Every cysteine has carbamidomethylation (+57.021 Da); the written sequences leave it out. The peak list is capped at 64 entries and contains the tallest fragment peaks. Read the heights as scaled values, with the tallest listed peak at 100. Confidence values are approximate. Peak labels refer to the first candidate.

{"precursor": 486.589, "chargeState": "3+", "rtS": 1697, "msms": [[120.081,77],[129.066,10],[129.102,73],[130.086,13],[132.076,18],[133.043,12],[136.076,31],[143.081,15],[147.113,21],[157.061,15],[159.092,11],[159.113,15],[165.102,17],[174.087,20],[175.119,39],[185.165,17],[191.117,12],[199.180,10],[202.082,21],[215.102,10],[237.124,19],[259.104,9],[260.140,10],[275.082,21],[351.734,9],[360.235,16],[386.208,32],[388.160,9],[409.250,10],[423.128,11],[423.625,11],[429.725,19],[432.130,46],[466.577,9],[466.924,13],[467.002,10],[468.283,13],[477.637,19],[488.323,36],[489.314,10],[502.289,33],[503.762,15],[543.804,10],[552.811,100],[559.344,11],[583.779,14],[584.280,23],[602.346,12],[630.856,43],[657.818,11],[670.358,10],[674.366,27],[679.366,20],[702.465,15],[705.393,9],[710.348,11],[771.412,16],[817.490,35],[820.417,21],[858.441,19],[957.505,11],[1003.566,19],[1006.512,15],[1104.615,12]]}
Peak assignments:
- 175.119: y1+
- 674.366: y7+
- 771.412: y8+
- 386.208: y8++
- 858.441: y9+
- 429.725: y9++
- 957.505: y10+
- 275.082: b2+
- 388.160: b3+
- 133.043: imm C(cam)
Candidate: NCIIVSPDAGGAKR - 0.90
Modifications: only the fixed ones
Molecular formula: C60H104N20O20S
Calculated monoisotopic mass: 1456.7456 Da
Matched intensity: 16%
From protein: Ribose-phosphate pyrophosphokinase 2 (LOC127378402, A0A8C4F0T9)
Position in protein: 164-177
Residues whose order the peaks leave open: N1-C2, D8-K13
Probably mixed in: AAFCSVDTDKVSR (3+, m/z 485.90): b2+ 143.081, y4+ 489.314, y6+ 705.393, y7+ 820.417, y9+ 1006.512

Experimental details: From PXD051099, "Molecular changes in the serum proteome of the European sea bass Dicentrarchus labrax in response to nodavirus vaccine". The sample analysed here came from Dicentrarchus labrax. Proteolysis was carried out with trypsin. Acquisition was done on Orbitrap Exploris 480.